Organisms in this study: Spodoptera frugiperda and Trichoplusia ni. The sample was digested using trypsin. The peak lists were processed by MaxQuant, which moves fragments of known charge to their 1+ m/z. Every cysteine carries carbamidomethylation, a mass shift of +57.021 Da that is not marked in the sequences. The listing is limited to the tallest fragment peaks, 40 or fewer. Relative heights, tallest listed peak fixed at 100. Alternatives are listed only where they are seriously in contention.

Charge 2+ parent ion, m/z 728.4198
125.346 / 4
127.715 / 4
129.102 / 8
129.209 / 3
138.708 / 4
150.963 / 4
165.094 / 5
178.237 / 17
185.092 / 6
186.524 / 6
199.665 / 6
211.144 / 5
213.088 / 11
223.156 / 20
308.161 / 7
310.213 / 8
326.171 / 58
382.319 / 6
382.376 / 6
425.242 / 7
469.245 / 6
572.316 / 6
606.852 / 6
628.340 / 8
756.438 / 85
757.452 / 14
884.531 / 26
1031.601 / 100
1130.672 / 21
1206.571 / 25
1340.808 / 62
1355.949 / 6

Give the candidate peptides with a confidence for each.
DPLVFKPNELRK
Confidence in the match: 0.99
Could also be: none

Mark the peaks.
1031.601: y8
756.438: y6
1340.808: y11
326.171: b3
884.531: y7
1130.672: y9
213.088: b2
129.102: y1-H2O
310.213: int PLV
425.242: b4
308.161: b3-H2O
469.245: int KPNE
185.092: a2
211.144: int PL

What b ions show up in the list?
b2, b3 and b4.

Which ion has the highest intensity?
m/z 1031.601 is assigned as y8, that is, the last 8 residues (FKPNELRK), charge 1+.